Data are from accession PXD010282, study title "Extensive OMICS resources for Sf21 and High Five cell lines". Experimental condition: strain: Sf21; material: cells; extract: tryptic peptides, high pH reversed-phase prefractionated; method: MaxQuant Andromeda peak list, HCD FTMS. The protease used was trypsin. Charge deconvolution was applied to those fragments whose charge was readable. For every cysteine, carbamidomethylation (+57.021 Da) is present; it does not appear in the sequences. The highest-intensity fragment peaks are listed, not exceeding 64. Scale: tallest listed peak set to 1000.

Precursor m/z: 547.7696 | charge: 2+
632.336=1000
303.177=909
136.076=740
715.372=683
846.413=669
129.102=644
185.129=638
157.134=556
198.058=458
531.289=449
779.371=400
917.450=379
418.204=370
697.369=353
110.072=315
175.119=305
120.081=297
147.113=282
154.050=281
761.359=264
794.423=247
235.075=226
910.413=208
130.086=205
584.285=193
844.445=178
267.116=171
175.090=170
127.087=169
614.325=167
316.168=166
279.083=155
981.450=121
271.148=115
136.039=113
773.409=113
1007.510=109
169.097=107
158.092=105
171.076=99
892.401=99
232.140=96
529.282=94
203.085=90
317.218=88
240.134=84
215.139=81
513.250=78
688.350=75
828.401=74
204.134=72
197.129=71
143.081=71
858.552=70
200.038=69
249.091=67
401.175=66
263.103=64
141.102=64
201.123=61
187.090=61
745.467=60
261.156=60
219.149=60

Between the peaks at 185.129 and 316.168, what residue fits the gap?
The distance between the peaks is 131.039, which fits the residue mass of methionine (M), 131.040.

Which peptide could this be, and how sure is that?
1. IAMM[Oxidation]TLDAGR (99%)

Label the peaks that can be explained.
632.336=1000 [y6]
303.177=909 [y3]
136.076=740 [none]
715.372=683 [y7-CH4SO]
846.413=669 [y8-CH4SO]
129.102=644 [none]
185.129=638 [b2]
157.134=556 [a2]
198.058=458 [none]
531.289=449 [y5]
779.371=400 [y7]
917.450=379 [y9-CH4SO]
418.204=370 [y4]
697.369=353 [none]
110.072=315 [none]
175.119=305 [y1]
120.081=297 [none]
147.113=282 [none]
154.050=281 [none]
761.359=264 [y7-H2O]
794.423=247 [none]
235.075=226 [none]
910.413=208 [y8]
130.086=205 [none]
584.285=193 [none]
844.445=178 [none]
267.116=171 [none]
175.090=170 [none]
127.087=169 [none]
614.325=167 [y6-H2O]
316.168=166 [b3]
279.083=155 [none]
981.450=121 [y9]
271.148=115 [none]
136.039=113 [none]
773.409=113 [none]
1007.510=109 [none]
169.097=107 [none]
158.092=105 [y1-NH3]
171.076=99 [none]
892.401=99 [y8-H2O]
232.140=96 [y2]
529.282=94 [none]
203.085=90 [none]
317.218=88 [none]
240.134=84 [none]
215.139=81 [none]
513.250=78 [none]
688.350=75 [none]
828.401=74 [none]
204.134=72 [none]
197.129=71 [none]
143.081=71 [none]
858.552=70 [none]
200.038=69 [none]
249.091=67 [none]
401.175=66 [y4-NH3]
263.103=64 [none]
141.102=64 [none]
201.123=61 [none]
187.090=61 [none]
745.467=60 [none]
261.156=60 [none]
219.149=60 [none]

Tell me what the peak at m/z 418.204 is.
That's y4 at m/z 418.204, in other words the last 4 residues (DAGR), charge 1+.

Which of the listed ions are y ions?
y1, y2, y3, y4, y5, y6, y7, y8 and y9.